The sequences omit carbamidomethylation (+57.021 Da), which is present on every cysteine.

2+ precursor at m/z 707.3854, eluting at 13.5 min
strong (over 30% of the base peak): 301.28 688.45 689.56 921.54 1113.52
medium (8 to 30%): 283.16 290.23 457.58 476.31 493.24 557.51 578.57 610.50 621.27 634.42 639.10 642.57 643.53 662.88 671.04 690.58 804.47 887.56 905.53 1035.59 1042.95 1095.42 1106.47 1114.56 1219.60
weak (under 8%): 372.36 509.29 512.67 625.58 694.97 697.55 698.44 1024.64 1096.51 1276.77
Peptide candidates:
1) HGIANPTITHAPGK (0.99)
Mods: none
Calculated mass: 1412.7524 Da
Precursor error: +2.7 ppm
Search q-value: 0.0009
Fragment matches: 283.16 (y3-H2O), 290.23 (b3-H2O), 301.28 (y3), 372.36 (y4), 476.31 (b5-NH3), 493.24 (b5), 509.29 (y5), 557.51 (b11^2), 610.50 (y6 or y12^2), 634.42 (b13^2), 639.10 (y13^2), 698.44 (parent-H2O^2), 804.47 (b8), 887.56 (b9-H2O), 905.53 (b9), 921.54 (y9), 1024.64 (b10-H2O), 1035.59 (y10), 1106.47 (y11), 1113.52 (b11), 1114.56 (b11 isotope), 1219.60 (y12), 1276.77 (y13)

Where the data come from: Recorded for this sample: organism: Thraustochytrium sp; strain: ATCC 26185; material: cells; treatment: NaCl 0 g/L. Peptides were produced with trypsin as the protease. The data were collected using CID fragmentation. MS2 resolution: low (0.5 m/z tolerance).